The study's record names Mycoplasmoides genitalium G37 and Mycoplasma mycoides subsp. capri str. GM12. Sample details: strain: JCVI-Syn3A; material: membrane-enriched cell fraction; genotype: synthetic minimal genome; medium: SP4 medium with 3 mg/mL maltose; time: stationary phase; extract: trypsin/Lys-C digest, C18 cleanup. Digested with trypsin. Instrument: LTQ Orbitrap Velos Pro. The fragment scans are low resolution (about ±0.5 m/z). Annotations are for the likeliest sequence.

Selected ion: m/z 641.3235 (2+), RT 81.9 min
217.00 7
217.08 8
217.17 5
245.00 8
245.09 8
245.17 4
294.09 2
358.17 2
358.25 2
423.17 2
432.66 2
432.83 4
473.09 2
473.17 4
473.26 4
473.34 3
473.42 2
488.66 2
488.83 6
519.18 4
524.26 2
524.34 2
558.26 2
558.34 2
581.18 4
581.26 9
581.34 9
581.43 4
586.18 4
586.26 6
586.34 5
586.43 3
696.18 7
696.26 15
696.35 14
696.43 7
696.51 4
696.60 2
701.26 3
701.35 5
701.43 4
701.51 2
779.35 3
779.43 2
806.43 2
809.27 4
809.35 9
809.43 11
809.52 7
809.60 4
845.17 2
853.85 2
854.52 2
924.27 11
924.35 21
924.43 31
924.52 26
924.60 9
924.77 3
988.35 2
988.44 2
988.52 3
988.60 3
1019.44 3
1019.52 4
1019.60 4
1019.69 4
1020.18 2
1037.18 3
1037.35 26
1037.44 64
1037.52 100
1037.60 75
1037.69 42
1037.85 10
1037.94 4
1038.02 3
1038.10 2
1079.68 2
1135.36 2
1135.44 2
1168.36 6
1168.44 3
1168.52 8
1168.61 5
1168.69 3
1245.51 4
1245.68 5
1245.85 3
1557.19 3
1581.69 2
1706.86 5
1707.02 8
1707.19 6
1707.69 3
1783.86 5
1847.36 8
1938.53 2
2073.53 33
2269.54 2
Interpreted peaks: 217.08: a2+ | 245.09: b2+ | 294.09: y2+ | 358.17: b3+ | 423.17: y3+ | 473.26: b4+ | 519.18: y9++ | 524.26: y4+ | 558.26: a5+ | 581.34: y5+ | 586.26: b5+ | 696.26: y6+ | 701.35: b6+ | 809.43: y7+ | 924.43: y8+ | 988.60: b9+ | 1019.60: y9-H2O+ | 1037.52: y9+ | 1135.44: b10+ | 1168.52: y10+
First choice: IMLDLDGTEFK [99%]
Molecular formula: C57H92N12O19S
Mass error: +0.2 ppm
Backbone bonds with an ion: 10 of 10
From protein: Enolase (eno, Q6MTZ2)
Observed mass: 1280.632 Da
Residues the ladder does not order: none